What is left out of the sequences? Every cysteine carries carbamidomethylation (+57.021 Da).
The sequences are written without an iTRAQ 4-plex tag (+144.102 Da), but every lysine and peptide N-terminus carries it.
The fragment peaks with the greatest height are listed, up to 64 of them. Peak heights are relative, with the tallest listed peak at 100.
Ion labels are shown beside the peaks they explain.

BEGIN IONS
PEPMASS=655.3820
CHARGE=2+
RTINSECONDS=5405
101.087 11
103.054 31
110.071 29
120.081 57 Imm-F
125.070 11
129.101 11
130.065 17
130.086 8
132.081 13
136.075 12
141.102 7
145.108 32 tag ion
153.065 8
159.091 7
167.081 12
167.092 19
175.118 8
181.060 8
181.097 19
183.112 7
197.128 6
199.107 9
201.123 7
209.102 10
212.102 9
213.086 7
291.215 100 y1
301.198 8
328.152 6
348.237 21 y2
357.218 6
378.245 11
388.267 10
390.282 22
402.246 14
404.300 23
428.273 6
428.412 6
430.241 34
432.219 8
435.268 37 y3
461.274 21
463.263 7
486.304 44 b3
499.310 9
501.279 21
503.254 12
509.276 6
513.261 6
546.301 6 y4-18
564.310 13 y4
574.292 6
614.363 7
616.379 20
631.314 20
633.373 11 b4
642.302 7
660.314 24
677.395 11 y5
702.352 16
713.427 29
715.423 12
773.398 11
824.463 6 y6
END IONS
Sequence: LIDFLESGK [very high, 99%]
Formula: C55[13C]6H100N12[15N]2O17
Calculated monoisotopic mass: 1308.7533 Da
Error: -2.9 ppm
Intensity explained: 33%
Bond coverage: 6 of 8
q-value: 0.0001
Source protein: Probable ATP-dependent RNA helicase DDX17 (DDX17, Q92841)
Residues: 305-313
Precursor neutral mass: 1308.749 Da
Residues the ladder does not order: L1-D3

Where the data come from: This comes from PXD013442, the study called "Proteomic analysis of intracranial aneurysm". The sample was sourced from Homo sapiens. Conditions of this sample: material: brain vessel tissue; groups in itraq mix: control and three intracranial aneurysm subgroups (pooled). The sample was digested using trypsin. Recorded with HCD fragmentation (instrument: LTQ Orbitrap).